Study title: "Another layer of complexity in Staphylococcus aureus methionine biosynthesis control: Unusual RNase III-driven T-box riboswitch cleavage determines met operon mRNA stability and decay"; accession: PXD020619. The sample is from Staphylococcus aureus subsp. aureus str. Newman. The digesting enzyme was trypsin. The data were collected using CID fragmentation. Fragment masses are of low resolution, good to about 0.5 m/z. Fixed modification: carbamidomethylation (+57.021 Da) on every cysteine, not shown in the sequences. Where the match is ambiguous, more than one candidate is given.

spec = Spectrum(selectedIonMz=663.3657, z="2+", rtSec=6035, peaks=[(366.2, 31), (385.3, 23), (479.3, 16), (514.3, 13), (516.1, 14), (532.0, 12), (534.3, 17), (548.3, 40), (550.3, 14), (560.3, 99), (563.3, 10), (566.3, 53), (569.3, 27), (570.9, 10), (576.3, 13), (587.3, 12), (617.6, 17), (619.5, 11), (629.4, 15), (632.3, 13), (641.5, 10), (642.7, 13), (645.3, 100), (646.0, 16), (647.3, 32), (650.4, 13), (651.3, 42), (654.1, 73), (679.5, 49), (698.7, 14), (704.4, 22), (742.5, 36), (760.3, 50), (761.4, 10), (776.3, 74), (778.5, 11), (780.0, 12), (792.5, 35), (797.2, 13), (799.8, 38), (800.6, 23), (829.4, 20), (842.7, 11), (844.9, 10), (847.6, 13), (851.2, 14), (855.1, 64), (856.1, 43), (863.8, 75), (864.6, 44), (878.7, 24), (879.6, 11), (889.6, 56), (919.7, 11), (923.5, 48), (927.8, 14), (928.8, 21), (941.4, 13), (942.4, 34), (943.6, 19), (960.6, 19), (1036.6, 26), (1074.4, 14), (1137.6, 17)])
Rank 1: SDSIMILSINPK(+8)
Est. probability: 0.99
Elemental formula: C51[13C]6H100N12[15N]2O19S
Monoisotopic mass: 1324.7152 Da
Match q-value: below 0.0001
Protein match: Cell envelope-related transcriptional attenuator (NWMN_2211, A0A0H3KIE3)
Protein positions: 91-102
Order taken from the database: S1-S3, P11-K12
Peak annotations: 366.2 = y3 | 479.3 = y4 | 566.3 = y5 | 679.5 = y6 | 792.5 = y7 | 923.5 = y8 | 1036.6 = y9 | 534.3 = b5 | 647.3 = b6 | 760.3 = b7 | 847.6 = b8 | 960.6 = b9 | 1074.4 = b10 | 385.3 = b4-H2O | 516.1 = b5-H2O | 629.4 = b6-H2O | 829.4 = b8-H2O | 654.1 = p-H2O 2+ | 761.4 = b7 13C